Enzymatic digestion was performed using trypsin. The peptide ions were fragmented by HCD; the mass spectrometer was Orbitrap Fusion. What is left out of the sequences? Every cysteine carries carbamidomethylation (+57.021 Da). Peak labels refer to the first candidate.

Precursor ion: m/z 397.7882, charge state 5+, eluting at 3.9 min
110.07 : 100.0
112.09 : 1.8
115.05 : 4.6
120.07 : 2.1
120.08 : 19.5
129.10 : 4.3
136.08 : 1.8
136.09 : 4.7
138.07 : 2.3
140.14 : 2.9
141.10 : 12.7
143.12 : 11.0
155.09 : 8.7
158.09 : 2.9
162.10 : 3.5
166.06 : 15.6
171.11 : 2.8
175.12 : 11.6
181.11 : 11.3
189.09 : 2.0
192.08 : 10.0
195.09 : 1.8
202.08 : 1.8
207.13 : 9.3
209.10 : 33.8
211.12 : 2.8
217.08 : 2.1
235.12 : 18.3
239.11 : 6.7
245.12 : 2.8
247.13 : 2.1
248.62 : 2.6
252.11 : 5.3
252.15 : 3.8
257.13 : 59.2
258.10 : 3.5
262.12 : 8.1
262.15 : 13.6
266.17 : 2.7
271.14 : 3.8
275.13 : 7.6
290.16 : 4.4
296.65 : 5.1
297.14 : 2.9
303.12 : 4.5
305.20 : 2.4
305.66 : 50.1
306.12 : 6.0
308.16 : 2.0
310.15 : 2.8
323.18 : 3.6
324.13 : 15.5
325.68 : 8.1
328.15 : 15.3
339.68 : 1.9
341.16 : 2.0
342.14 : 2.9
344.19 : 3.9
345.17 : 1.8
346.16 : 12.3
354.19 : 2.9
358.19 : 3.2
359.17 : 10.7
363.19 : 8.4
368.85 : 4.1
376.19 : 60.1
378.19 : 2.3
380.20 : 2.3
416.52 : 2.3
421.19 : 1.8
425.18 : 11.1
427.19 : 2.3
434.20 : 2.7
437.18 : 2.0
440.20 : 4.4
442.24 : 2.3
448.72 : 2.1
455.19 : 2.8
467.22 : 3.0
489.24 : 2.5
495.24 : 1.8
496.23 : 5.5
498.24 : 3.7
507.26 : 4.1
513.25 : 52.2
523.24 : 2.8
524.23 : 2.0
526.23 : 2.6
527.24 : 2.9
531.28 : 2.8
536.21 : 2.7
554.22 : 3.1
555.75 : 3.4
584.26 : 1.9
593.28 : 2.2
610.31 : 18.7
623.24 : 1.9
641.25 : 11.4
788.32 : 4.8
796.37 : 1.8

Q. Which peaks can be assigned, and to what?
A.
175.12	y1 +R
262.15	y2 +S
376.19	y3 +N
513.25	y4 +H
257.13	y4 2+
610.31	y5 +P
305.66	y5 2+
796.37	y7 +AD
467.22	y8 2+ +H
209.10	b2 +AH
346.16	b3 +H
158.09	y1-NH3
245.12	y2-NH3
358.19	y3-H2O
359.17	y3-NH3
495.24	y4-H2O
496.23	y4-NH3
248.62	y4-NH3 2+
593.28	y5-NH3
296.65	y5-H2O 2+
297.14	y5-NH3 2+
328.15	b3-H2O
181.11	a2
189.09	SE-CO internal
202.08	NS internal
207.13	PH-CO internal
211.12	TH-CO internal
217.08	SE internal
235.12	PH internal
239.11	TH internal
247.13	HH-CO internal
252.11	HN internal
275.13	HH internal
310.15	THA internal
324.13	HAD internal
380.20	HK[+114.0429] internal
421.19	HADP internal
425.18	THAD internal
455.19	SETH internal
110.07	H immonium
112.09	R-NH3 immonium
120.08	F immonium

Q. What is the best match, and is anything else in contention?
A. AHHK[+114.0429]FSETHADPHNSR
ID confidence: 99%

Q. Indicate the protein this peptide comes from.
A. Stearoyl-CoA desaturase 2 (Scd2, P13011), residues 158 to 173 (shared; other genes: 3).

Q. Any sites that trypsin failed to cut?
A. No.